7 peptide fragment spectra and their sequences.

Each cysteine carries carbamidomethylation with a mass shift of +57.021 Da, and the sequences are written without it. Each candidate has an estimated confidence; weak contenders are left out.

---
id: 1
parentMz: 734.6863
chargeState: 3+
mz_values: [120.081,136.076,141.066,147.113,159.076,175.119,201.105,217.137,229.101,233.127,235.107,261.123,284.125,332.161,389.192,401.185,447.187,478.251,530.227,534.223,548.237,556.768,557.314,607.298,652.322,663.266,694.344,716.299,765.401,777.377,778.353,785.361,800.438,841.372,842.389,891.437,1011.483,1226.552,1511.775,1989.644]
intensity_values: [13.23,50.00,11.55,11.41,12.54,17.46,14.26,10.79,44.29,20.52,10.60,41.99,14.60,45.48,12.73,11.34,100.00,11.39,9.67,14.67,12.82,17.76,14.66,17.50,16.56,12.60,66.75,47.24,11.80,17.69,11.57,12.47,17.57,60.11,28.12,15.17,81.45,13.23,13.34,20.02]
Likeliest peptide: GEPMIYALTNTGLM[+15.9949]SGSQTSK
Confidence: probable, 90%
Calculated mass: 2201.0344 Da; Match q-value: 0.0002; Species: Trichoplusia ni; Stretches of unproven order: G1-P3, M4-T9, G12-L13, G16-S20
Ion assignments: 136.076 (Y immonium); 147.113 (y1); 159.076 (a2); 284.125 (b3); 556.768 (y11(2+)); 607.298 (y6); 694.344 (y7); 777.377 (y8-CH4SO); 841.372 (y8); 1011.483 (y10); 1226.552 (y12)

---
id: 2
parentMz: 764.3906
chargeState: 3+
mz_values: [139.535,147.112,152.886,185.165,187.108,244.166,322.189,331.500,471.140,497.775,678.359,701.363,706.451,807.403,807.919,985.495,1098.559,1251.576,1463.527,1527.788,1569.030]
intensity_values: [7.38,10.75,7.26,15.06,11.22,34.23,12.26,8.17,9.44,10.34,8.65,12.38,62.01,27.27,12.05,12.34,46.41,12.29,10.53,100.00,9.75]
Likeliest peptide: LAHSTPAPPSPHPDWQNLTPK
Confidence: probable, 90%
Calculated mass: 2290.1495 Da; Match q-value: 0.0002; Species: Trichoplusia ni; Stretches of unproven order: L1-H3, S4-A7, P8-H12, P13-T19
Ion assignments: 147.112 (y1); 244.166 (y2); 322.189 (b3); 678.359 (b7); 807.403 (y14(2+)); 985.495 (y18(2+)); 1098.559 (y9)

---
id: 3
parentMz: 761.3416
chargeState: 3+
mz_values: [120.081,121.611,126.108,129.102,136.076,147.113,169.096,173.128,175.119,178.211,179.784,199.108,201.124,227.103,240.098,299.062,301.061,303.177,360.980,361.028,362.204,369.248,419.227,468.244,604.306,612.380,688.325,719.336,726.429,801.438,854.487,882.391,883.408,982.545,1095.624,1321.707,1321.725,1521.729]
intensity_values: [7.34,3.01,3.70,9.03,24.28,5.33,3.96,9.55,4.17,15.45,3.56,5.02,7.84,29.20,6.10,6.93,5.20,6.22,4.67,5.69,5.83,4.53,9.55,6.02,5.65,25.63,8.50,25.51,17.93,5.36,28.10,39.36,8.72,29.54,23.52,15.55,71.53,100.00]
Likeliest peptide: GVSLGETYYDSDIYDNAGTGGK
Confidence: probable, 90%
Calculated mass: 2281.0023 Da; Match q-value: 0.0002; Stretches of unproven order: G1-I13, N16-A17, T19-G21
Ion assignments: 129.102 (a2); 136.076 (Y immonium); 147.113 (y1); 362.204 (y4); 419.227 (y5); 604.306 (y7); 719.336 (y8); 882.391 (y9)

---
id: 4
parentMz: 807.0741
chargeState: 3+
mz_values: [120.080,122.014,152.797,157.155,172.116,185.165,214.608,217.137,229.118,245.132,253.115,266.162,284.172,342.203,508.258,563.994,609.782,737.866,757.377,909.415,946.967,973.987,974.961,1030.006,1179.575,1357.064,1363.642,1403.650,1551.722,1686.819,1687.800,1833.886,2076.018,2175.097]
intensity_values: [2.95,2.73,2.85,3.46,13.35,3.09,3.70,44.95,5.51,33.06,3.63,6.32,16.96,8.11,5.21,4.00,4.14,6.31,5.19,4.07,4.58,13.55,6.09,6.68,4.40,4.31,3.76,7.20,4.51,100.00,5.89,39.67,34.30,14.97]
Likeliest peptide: MLVELFPDLEGGRPIEDSHHK
Confidence: probable, 90%
Calculated mass: 2418.2002 Da; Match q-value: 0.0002; Species: Trichoplusia ni; Stretches of unproven order: M1-L2, P7-D8, L9-D17, S18-H19, H20-K21
Ion assignments: 120.080 (F immonium); 217.137 (a2); 229.118 (int. VE); 245.132 (b2); 266.162 (y2-H2O); 284.172 (y2); 342.203 (int. LVE); 508.258 (y4); 737.866 (y13(2+)); 973.987 (y17(2+)); 1030.006 (y18-NH3(2+)); 1686.819 (y15); 1833.886 (y16); 2076.018 (y18); 2175.097 (y19)

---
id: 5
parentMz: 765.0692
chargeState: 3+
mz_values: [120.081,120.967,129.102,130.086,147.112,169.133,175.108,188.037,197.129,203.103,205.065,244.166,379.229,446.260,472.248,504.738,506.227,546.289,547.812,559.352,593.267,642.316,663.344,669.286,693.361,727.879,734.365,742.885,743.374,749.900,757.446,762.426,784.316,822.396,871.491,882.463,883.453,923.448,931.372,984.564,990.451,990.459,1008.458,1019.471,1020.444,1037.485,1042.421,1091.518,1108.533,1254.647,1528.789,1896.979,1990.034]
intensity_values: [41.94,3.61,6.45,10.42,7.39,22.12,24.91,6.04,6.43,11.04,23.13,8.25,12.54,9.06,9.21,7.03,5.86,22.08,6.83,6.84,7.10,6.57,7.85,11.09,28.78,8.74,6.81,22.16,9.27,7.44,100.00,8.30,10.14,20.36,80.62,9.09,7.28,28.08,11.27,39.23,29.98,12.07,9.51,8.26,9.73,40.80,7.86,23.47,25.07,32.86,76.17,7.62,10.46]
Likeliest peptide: TTPVSSTSTFNSVINPTLTTPK
Confidence: probable, 90%
Calculated mass: 2292.1849 Da; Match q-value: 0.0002; Species: Trichoplusia ni; Stretches of unproven order: P3-V13, P16-T17
Ion assignments: 120.081 (F immonium); 129.102 (y1-H2O); 130.086 (y1-NH3); 147.112 (y1); 175.108 (a2); 203.103 (b2); 244.166 (y2); 379.229 (y7(2+)); 446.260 (y4); 559.352 (y5); 757.446 (y7); 871.491 (y8); 984.564 (y9)

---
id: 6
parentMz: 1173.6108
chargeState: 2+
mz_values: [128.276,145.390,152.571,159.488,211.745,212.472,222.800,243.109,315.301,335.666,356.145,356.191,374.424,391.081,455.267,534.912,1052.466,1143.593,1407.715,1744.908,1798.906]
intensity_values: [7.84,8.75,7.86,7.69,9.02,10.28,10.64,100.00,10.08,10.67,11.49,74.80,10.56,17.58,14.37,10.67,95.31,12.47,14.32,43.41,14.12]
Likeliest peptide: NQIVFPAGILQLPFYDGDNPK
Confidence: probable, 90%
Calculated mass: 2345.2056 Da; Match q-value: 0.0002; Stretches of unproven order: N1-Q2, P6-L12, P13-K21
Ion assignments: 243.109 (b2); 356.191 (b3); 455.267 (b4); 1052.466 (y9); 1744.908 (y16)

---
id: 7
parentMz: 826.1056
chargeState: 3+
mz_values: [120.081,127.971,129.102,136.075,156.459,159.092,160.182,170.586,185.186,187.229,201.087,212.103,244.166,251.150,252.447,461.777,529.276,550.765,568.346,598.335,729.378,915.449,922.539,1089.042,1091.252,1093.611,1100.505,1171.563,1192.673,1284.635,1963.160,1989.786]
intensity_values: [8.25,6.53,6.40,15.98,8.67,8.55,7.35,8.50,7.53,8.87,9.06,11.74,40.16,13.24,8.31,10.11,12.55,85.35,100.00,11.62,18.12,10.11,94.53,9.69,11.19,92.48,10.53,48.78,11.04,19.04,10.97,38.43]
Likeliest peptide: HLAYLMADQGALVGNPSAVPNLPK
Confidence: probable, 90%
Calculated mass: 2475.2944 Da; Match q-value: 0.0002; Stretches of unproven order: H1-L2, A3-L5, A7-D8, Q9-G10, G14-N15, P16-V19, P20-L22, P23-K24
Ion assignments: 129.102 (y1-H2O); 136.075 (Y immonium); 212.103 (int. NP); 244.166 (y2); 251.150 (b2); 461.777 (y9(2+)); 550.765 (b10(2+)); 568.346 (y5); 598.335 (b5); 729.378 (b6); 915.449 (b8); 922.539 (y9); 1093.611 (y11); 1171.563 (b11); 1192.673 (y12); 1284.635 (b12)

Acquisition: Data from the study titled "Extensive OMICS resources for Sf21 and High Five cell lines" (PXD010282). The study's record names Spodoptera frugiperda and Trichoplusia ni. Protease: trypsin. Note that fragments of known charge are reported as if singly charged.